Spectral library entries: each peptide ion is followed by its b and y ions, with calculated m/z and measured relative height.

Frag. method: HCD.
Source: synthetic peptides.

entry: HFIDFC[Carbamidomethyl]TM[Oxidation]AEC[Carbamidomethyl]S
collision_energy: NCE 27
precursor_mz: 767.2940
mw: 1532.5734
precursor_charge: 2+
mz: [266.081, 285.135, 395.123, 398.219, 466.160, 513.246, 534.718, 570.236, 660.314, 714.243, 820.345, 921.392, 1068.428, 1139.465, 1268.507]
I: [100.0, 11.1, 5.8, 9.9, 5.6, 15.5, 15.2, 17.0, 21.3, 6.9, 23.8, 18.8, 40.6, 33.2, 82.6]
assignment: ["y2", "b2", "y3", "b3", "y4", "b4", "b8^2+", "b9^2+", "b5", "y6", "b6", "b7", "b8", "b9", "b10"]

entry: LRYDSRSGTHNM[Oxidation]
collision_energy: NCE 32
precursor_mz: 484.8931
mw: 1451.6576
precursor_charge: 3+
mz: [166.053, 270.192, 280.096, 396.212, 453.198, 468.238, 518.762, 548.283, 587.292, 592.243, 635.315, 644.313, 1036.517]
I: [16.9, 5.0, 15.7, 3.5, 32.4, 3.0, 33.2, 100.0, 72.0, 3.8, 2.8, 26.8, 3.1]
assignment: ["y1", "b2", "y2", "b6^2+", "y8^2+", "b8^2+", "b9^2+", "b4", "b10^2+", "y10^2+", "b5", "b11^2+", "b9"]

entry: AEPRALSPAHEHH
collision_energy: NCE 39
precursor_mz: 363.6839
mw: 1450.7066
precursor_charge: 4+
mz: [156.077, 201.087, 280.122, 293.136, 315.641, 364.167, 422.178, 454.241, 559.237, 630.274, 727.327, 822.447]
I: [100.0, 13.7, 6.9, 14.7, 1.5, 2.6, 12.9, 1.7, 7.2, 5.7, 1.7, 1.8]
assignment: ["y1", "b2", "y4^2+", "y2", "y5^2+", "y6^2+", "y3", "b4", "y4", "y5", "y6", "b8"]